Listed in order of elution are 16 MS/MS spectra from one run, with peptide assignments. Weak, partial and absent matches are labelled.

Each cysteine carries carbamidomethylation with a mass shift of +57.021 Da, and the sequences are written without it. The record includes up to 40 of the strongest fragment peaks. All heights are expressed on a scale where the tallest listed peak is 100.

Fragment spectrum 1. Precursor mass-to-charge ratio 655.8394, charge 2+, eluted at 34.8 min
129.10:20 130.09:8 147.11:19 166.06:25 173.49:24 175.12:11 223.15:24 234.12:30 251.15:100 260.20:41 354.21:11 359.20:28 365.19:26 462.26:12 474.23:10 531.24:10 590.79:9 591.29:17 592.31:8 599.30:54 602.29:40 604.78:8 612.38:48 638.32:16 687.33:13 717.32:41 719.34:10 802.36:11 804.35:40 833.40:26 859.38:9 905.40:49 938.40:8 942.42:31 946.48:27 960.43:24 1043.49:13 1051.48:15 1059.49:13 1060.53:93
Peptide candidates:
- LHNLNQESDLK | secure, 99%
Modified residues: none | Precursor mass error: +1.2 ppm | Cleavages seen: 7 of 10 | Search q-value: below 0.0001 | From protein: FYN-binding protein 1 (Fyb1, O35601) | Position in protein: 137-147 | Precursor neutral mass: 1309.664 Da
Explained peaks:
m/z 147.11: y1
m/z 260.20: y2
m/z 462.26: y4
m/z 833.40: y7
m/z 946.48: y8
m/z 1060.53: y9
m/z 599.30: y10++
m/z 251.15: b2
m/z 365.19: b3
m/z 1051.48: b9
m/z 129.10: y1-H2O
m/z 130.09: y1-NH3
m/z 1043.49: y9-NH3
m/z 590.79: y10-NH3++
m/z 223.15: a2

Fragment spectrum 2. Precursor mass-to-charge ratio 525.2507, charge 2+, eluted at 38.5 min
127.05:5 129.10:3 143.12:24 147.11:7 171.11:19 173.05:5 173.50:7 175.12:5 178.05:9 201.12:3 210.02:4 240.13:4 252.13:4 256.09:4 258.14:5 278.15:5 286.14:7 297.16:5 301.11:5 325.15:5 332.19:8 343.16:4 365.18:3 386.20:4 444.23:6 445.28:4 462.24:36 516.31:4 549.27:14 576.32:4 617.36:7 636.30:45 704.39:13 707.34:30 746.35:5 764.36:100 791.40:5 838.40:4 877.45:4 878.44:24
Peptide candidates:
- GDLGASSPSMK | secure, 99%
Modified residues: none | Precursor mass error: +0.9 ppm | Cleavages seen: 9 of 10 | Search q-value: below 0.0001 | From protein: AHNAK nucleoprotein (Ahnak, E9Q616) | Position in protein: 5093-5103 | Precursor neutral mass: 1048.487 Da
Explained peaks:
m/z 147.11: y1
m/z 278.15: y2
m/z 365.18: y3
m/z 462.24: y4
m/z 549.27: y5
m/z 636.30: y6
m/z 707.34: y7
m/z 764.36: y8
m/z 877.45: y9
m/z 173.05: b2
m/z 286.14: b3
m/z 343.16: b4
m/z 129.10: y1-H2O
m/z 444.23: y4-H2O
m/z 746.35: y8-H2O
m/z 325.15: b4-H2O
m/z 258.14: a3
Looks chimeric with: AVSSQMIGQK [z=2] - b2 171.11, y3 332.19, y4 445.28, y5 576.32, y7 791.40, y8 878.44

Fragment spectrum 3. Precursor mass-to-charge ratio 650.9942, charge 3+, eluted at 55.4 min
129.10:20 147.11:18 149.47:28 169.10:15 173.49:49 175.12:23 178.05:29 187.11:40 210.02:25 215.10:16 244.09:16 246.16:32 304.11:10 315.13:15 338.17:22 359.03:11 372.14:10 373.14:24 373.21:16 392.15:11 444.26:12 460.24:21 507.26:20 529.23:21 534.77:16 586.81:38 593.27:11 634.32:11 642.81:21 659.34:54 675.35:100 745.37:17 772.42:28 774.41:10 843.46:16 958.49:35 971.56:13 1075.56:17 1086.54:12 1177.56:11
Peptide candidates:
- GEQVSLHGGSPQVPATGSSR | probable, 90%
Modified residues: none | Precursor mass error: +2.7 ppm | Cleavages seen: 6 of 19 | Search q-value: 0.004 | From protein: MLX-interacting protein (Mlxip, Q2VPU4) | Position in protein: 658-677 | Precursor neutral mass: 1949.961 Da
Explained peaks:
m/z 175.12: y1
m/z 507.26: y5
m/z 675.35: y7
m/z 338.17: y7++
m/z 774.41: y8
m/z 1086.54: y11
m/z 315.13: b3
m/z 1177.56: b12
m/z 534.77: y11-H2O++

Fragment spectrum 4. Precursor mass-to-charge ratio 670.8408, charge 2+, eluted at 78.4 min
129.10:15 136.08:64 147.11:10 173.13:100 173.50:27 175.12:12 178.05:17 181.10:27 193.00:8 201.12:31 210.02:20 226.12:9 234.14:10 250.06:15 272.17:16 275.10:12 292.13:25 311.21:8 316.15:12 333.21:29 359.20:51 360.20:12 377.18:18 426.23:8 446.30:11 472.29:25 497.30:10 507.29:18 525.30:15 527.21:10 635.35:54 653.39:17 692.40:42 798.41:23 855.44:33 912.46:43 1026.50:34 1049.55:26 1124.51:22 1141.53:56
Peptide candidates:
- YQEEVPVYVSK | secure, 99%
Modified residues: none | Precursor mass error: +0.8 ppm | Cleavages seen: 5 of 10 | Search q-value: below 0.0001 | From protein: Centromere/kinetochore protein zw10 homolog (Zw10, O54692) | Position in protein: 709-719 | Precursor neutral mass: 1339.667 Da
Explained peaks:
m/z 147.11: y1
m/z 234.14: y2
m/z 333.21: y3
m/z 692.40: y6
m/z 1049.55: y9
m/z 292.13: b2
m/z 129.10: y1-H2O
m/z 275.10: b2-NH3
m/z 136.08: imm(Y)
Looks chimeric with: SLDNGGYYISPR [z=2] - y1 175.12, b2 201.12, y2 272.17, b3 316.15, y3 359.20, y4 472.29, y5 635.35, y6 798.41, y7 855.44, y8 912.46, y9 1026.50, y10 1141.53

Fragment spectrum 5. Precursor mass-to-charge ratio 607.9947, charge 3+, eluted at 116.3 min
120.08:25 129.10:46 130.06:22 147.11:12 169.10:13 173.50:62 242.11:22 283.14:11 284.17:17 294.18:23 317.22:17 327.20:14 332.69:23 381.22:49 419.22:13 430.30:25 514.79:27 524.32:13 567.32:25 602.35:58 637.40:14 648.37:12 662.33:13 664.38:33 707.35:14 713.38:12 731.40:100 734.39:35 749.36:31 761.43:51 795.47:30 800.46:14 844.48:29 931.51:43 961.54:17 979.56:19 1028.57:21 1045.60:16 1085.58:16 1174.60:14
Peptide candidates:
- SGPLPPVPMGGAPPPPTPR | probable, 90%
Modified residues: none | Precursor mass error: +0.8 ppm | Cleavages seen: 6 of 18 | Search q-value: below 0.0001 | From protein: Actin nucleation-promoting factor WAS (Was, P70315) | Position in protein: 356-374 | Precursor neutral mass: 1820.962 Da
Explained peaks:
m/z 567.32: y5
m/z 284.17: y5++
m/z 664.38: y6
m/z 332.69: y6++
m/z 761.43: y7
m/z 381.22: y7++
m/z 1174.60: y12
m/z 734.39: y15++
m/z 242.11: b3
m/z 648.37: b7
m/z 283.14: int GGAP
m/z 294.18: int PPV
Looks chimeric with: LKGPQITGPSLEGDLGLK [z=3] - y1 147.11, y3 317.22, y4 430.30, b5 524.32, y6 602.35, b6 637.40, y7 731.40, b8 795.47, y8 844.48, y9 931.51, b10 979.56, y10 1028.57, y11 1085.58

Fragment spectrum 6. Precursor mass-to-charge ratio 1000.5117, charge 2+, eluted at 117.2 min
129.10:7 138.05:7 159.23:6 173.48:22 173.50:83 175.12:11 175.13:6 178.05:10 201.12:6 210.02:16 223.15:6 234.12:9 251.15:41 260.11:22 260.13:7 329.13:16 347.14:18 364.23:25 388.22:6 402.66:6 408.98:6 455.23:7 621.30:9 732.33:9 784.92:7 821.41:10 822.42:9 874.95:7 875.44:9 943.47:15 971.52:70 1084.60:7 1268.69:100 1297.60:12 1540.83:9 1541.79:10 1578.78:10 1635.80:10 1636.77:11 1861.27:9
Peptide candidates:
- MQSLGSQPSLPESEILQR | probable, 90%
Modified residues: none | Precursor mass error: +2.2 ppm | Cleavages seen: 6 of 17 | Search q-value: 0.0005 | From protein: Sp140 nuclear body protein (Sp140, Q6NSQ5) | Position in protein: 403-420 | Precursor neutral mass: 1999.009 Da
Explained peaks:
m/z 175.12: y1
m/z 971.52: y8
m/z 1084.60: y9
m/z 1268.69: y11
m/z 260.11: b2
m/z 347.14: b3
m/z 732.33: b7
m/z 329.13: b3-H2O

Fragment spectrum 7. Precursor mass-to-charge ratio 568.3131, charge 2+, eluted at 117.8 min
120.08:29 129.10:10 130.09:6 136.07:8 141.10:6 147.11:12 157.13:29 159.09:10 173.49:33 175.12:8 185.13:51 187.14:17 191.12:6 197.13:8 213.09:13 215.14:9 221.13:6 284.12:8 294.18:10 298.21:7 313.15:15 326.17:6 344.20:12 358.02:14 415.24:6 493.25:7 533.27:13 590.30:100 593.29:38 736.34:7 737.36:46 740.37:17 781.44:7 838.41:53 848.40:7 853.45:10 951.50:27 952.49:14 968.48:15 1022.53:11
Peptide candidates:
- LALTFPSQMK | secure, 99%
Modified residues: none | Precursor mass error: +0.8 ppm | Cleavages seen: 7 of 9 | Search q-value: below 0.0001 | From protein: Protein diaphanous homolog 2 (Diaph2, O70566) | Position in protein: 671-680 | Precursor neutral mass: 1134.612 Da
Explained peaks:
m/z 147.11: y1
m/z 493.25: y4
m/z 590.30: y5
m/z 737.36: y6
m/z 838.41: y7
m/z 951.50: y8
m/z 1022.53: y9
m/z 185.13: b2
m/z 298.21: b3
m/z 129.10: y1-H2O
m/z 130.09: y1-NH3
m/z 157.13: a2
m/z 187.14: int LT-CO
m/z 197.13: int LT-H2O
m/z 215.14: int LT
m/z 313.15: int PSQ
m/z 120.08: imm(F)

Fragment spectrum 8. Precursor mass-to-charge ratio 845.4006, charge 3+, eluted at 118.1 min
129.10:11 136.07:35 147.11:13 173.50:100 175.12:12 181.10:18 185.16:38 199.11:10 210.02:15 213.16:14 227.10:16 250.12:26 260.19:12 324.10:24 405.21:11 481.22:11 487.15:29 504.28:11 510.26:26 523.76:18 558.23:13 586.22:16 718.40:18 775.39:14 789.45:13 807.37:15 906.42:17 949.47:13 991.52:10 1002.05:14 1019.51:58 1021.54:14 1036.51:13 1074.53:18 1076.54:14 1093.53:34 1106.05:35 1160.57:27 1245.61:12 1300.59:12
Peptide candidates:
- YCPPCHVSVELVGSCATLVTER | probable, 90%
Modified residues: only the fixed ones | Precursor mass error: +1.4 ppm | Cleavages seen: 9 of 21 | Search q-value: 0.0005 | From protein: Exopolyphosphatase PRUNE1 (Prune1, Q8BIW1) | Position in protein: 134-155 | Precursor neutral mass: 2533.180 Da
Explained peaks:
m/z 175.12: y1
m/z 405.21: y3
m/z 504.28: y4
m/z 718.40: y6
m/z 789.45: y7
m/z 949.47: y8
m/z 1036.51: y9
m/z 1093.53: y10
m/z 1106.05: y20++
m/z 324.10: b2
m/z 136.07: imm(Y)
Looks chimeric with: VIPSQEHLDGPLPEPFSNGEIQK [z=3] - y1 147.11, b2 213.16, y7 775.39, b9 1019.51, b10 1076.54, y11 1245.61

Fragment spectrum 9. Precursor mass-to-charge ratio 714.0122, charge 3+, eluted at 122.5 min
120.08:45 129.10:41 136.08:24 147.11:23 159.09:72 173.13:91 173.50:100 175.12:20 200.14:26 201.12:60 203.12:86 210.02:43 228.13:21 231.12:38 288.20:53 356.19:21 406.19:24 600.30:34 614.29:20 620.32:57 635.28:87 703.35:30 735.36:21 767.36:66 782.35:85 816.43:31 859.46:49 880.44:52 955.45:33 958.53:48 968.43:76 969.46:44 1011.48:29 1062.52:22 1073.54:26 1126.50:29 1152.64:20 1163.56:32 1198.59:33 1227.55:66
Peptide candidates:
- MVAASIKDGEAVWFGCDVGK | probable, 90%
Modified residues: only the fixed ones | Precursor mass error: +0.9 ppm | Cleavages seen: 7 of 19 | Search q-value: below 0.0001 | From protein: Bleomycin hydrolase (Blmh, Q8R016) | Position in protein: 311-330 | Precursor neutral mass: 2139.015 Da
Explained peaks:
m/z 147.11: y1
m/z 635.28: y6
m/z 782.35: y7
m/z 968.43: y8
m/z 955.45: y18++
m/z 231.12: b2
m/z 816.43: b8
m/z 1073.54: b11
m/z 129.10: y1-H2O
m/z 203.12: a2
m/z 120.08: imm(F)
m/z 159.09: imm(W)
Looks chimeric with: TVTDMLM(ox)TICAR [z=2] - y1 175.12, b2 201.12, y3 406.19, y5 620.32, y6 767.36, y7 880.44, y8 1011.48, y10 1227.55

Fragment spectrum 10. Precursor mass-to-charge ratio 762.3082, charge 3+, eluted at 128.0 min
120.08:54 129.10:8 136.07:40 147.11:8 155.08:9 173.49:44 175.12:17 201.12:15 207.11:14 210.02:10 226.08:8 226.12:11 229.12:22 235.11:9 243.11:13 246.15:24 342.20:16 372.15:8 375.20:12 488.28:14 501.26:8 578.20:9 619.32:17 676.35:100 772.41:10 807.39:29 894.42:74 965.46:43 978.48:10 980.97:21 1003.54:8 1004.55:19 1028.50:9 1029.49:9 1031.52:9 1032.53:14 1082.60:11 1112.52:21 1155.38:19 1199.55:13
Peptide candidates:
- NQESCGSCYSFASMGMLEAR | secure, 99%
Modified residues: only the fixed ones | Precursor mass error: +0.5 ppm | Cleavages seen: 13 of 19 | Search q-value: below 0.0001 | From protein: Dipeptidyl peptidase 1 (Ctsc, P97821) | Position in protein: 250-269 | Precursor neutral mass: 2283.903 Da
Explained peaks:
m/z 175.12: y1
m/z 246.15: y2
m/z 375.20: y3
m/z 488.28: y4
m/z 619.32: y5
m/z 676.35: y6
m/z 807.39: y7
m/z 894.42: y8
m/z 965.46: y9
m/z 1112.52: y10
m/z 1199.55: y11
m/z 243.11: b2
m/z 372.15: b3
m/z 226.08: b2-NH3
m/z 1155.38: b10-H2O
m/z 207.11: int SF-CO
m/z 235.11: int SF
m/z 120.08: imm(F)
m/z 136.07: imm(Y)

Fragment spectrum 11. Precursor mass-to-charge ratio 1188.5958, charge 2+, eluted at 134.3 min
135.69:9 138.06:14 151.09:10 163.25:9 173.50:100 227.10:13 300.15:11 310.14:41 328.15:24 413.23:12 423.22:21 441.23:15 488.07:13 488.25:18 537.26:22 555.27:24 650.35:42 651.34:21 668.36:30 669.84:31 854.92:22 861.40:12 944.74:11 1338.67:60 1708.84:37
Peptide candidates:
- NLPETIPWSPPPSVGASGTPESR | uncertain, 60%
- something else | uncertain, 40%
Precursor neutral mass: 2375.177 Da
Explained peaks:
m/z 488.25: y4
m/z 861.40: y9
m/z 1338.67: y14
m/z 669.84: y14++
m/z 1708.84: y17
m/z 854.92: y17++
m/z 555.27: b5
m/z 668.36: b6
m/z 537.26: b5-H2O
m/z 650.35: b6-H2O
m/z 651.34: b6-NH3
m/z 227.10: int PE
m/z 310.14: int PET-H2O
m/z 328.15: int PET
m/z 441.23: int LPET

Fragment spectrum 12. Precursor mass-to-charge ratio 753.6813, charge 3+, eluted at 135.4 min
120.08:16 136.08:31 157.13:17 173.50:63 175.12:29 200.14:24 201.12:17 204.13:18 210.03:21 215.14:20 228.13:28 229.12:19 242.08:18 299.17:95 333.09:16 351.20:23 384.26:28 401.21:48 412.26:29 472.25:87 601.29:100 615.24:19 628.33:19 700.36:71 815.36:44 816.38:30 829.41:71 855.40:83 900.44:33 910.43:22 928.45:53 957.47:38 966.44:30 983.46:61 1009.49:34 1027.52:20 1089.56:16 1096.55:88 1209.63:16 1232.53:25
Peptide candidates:
- SPECLDLLVDCGAEVEAPER | secure, 99%
Modified residues: only the fixed ones | Precursor mass error: +1.1 ppm | Cleavages seen: 11 of 19 | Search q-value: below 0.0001 | From protein: Nuclear factor NF-kappa-B p100 subunit (Nfkb2, Q9WTK5) | Position in protein: 612-631 | Precursor neutral mass: 2258.022 Da
Explained peaks:
m/z 175.12: y1
m/z 401.21: y3
m/z 472.25: y4
m/z 601.29: y5
m/z 700.36: y6
m/z 829.41: y7
m/z 900.44: y8
m/z 957.47: y9
m/z 1232.53: y11
m/z 815.36: b7
m/z 928.45: b8
m/z 1027.52: b9
m/z 910.43: b8-H2O
m/z 201.12: int LD-CO
m/z 229.12: int LD
m/z 333.09: int DCG
m/z 615.24: int PECLD
Looks chimeric with: ALNILQSTNMAFGK [z=2] - y2 204.13, b3 299.17, y3 351.20, b4 412.26, y8 855.40, y9 983.46, y10 1096.55, y11 1209.63

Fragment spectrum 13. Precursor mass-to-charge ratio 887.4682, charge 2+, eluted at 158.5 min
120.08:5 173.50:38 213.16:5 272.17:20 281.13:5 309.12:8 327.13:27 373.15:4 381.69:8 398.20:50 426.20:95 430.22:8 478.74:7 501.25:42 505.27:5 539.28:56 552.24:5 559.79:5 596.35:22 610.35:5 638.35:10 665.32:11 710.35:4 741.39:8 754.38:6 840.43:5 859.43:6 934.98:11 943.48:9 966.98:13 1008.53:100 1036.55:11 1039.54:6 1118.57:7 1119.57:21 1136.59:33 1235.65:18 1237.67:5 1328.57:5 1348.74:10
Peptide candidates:
- (pyro)-QASGVLVQPWEGPGLPR | probable, 90%
Modified residues: cyclisation to pyroglutamate on the N-terminus | Precursor mass error: +0.5 ppm | Cleavages seen: 7 of 16 | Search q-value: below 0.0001 | From protein: 2'-5'-oligoadenylate synthase 3 (Oas3, Q8VI93) | Position in protein: 329-345 | Precursor neutral mass: 1772.922 Da
Explained peaks:
m/z 272.17: y2
m/z 596.35: y6
m/z 1008.53: y9
m/z 1136.59: y10
m/z 1235.65: y11
m/z 1348.74: y12
m/z 327.13: b4
m/z 426.20: b5
m/z 539.28: b6
m/z 638.35: b7
m/z 1118.57: y10-H2O
m/z 1119.57: y10-NH3
m/z 559.79: y10-H2O++
m/z 309.12: b4-H2O
m/z 398.20: a5
m/z 213.16: int VL
m/z 373.15: int WEG

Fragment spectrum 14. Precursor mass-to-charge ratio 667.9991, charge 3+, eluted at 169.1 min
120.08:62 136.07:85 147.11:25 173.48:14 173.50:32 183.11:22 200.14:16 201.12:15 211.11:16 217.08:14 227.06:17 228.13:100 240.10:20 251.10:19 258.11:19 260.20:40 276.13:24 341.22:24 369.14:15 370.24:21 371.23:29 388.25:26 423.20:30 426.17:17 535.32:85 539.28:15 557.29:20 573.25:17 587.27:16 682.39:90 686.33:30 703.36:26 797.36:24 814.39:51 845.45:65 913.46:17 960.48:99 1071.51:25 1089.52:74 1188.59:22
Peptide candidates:
- LNLSEEQVEDYFFQLK | secure, 99%
Modified residues: none | Precursor mass error: +1.2 ppm | Cleavages seen: 13 of 15 | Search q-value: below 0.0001 | From protein: Nitric oxide synthase, inducible (Nos2, P29477) | Position in protein: 1097-1112 | Precursor neutral mass: 2000.975 Da
Explained peaks:
m/z 147.11: y1
m/z 260.20: y2
m/z 388.25: y3
m/z 535.32: y4
m/z 682.39: y5
m/z 845.45: y6
m/z 960.48: y7
m/z 1089.52: y8
m/z 1188.59: y9
m/z 228.13: b2
m/z 341.22: b3
m/z 557.29: b5
m/z 686.33: b6
m/z 814.39: b7
m/z 913.46: b8
m/z 370.24: y3-H2O
m/z 371.23: y3-NH3
m/z 1071.51: y8-H2O
m/z 211.11: b2-NH3
m/z 539.28: b5-H2O
m/z 797.36: b7-NH3
m/z 200.14: a2
m/z 183.11: int LS-H2O
m/z 201.12: int LS
m/z 217.08: int SE
m/z 240.10: int EQ-H2O
m/z 258.11: int EQ
m/z 276.13: int FQ
m/z 423.20: int FFQ
m/z 426.17: int DYF
m/z 120.08: imm(F)
m/z 136.07: imm(Y)

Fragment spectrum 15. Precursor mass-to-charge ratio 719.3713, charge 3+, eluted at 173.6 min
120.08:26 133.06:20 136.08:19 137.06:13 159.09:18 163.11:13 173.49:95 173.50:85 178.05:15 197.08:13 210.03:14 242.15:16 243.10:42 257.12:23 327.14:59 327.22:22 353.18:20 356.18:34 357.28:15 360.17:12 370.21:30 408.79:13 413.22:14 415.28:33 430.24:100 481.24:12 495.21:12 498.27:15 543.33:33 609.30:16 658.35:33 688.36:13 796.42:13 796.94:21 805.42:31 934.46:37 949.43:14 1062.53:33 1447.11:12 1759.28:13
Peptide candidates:
- (ac)-AELQQLQQLQEFDIPTGR | probable, 90%
Modified residues: acetylation on the N-terminus | Precursor mass error: +0.5 ppm | Cleavages seen: 8 of 17 | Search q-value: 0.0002 | Precursor neutral mass: 2155.092 Da
Explained peaks:
m/z 430.24: y4
m/z 543.33: y5
m/z 658.35: y6
m/z 805.42: y7
m/z 934.46: y8
m/z 1062.53: y9
m/z 243.10: b2
m/z 356.18: b3
m/z 413.22: y4-NH3
m/z 370.21: int LQQ
m/z 498.27: int QQLQ
m/z 120.08: imm(F)

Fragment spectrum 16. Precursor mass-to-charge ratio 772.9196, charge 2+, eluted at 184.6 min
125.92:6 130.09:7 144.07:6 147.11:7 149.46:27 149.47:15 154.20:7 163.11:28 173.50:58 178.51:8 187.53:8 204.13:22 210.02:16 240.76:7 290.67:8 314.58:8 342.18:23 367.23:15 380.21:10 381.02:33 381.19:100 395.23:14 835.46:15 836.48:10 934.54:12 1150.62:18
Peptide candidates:
- (pyro)-QGLLSEVNFASLVGK | probable, 90%
Modified residues: cyclisation to pyroglutamate on the N-terminus | Precursor mass error: +0.0 ppm | Cleavages seen: 5 of 14 | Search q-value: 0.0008 | From protein: Mediator of RNA polymerase II transcription subunit 24 (Med24, Q99K74) | Position in protein: 370-384 | Precursor neutral mass: 1543.825 Da
Explained peaks:
m/z 147.11: y1
m/z 204.13: y2
m/z 835.46: y8
m/z 934.54: y9
m/z 1150.62: y11
m/z 395.23: b4
m/z 130.09: y1-NH3
m/z 367.23: a4

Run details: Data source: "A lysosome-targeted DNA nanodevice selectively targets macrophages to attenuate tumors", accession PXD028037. The sample was prepared from Mus musculus. The study asks why tumor-associated macrophages cross-present antigens poorly, linking this to hyperactive lysosomal cysteine protease activity, and tests a lysosome-targeted DNA nanodevice (E64-DNA) that inhibits these proteases in mouse tumor models. Proteomics compared whole-cell lysates of M1 and M2 bone marrow-derived macrophages and sorted M1-like and M2-like tumor-associated macrophages. Peptides were produced with trypsin as the protease. Spectra were recorded on Orbitrap Fusion Lumos using HCD fragmentation.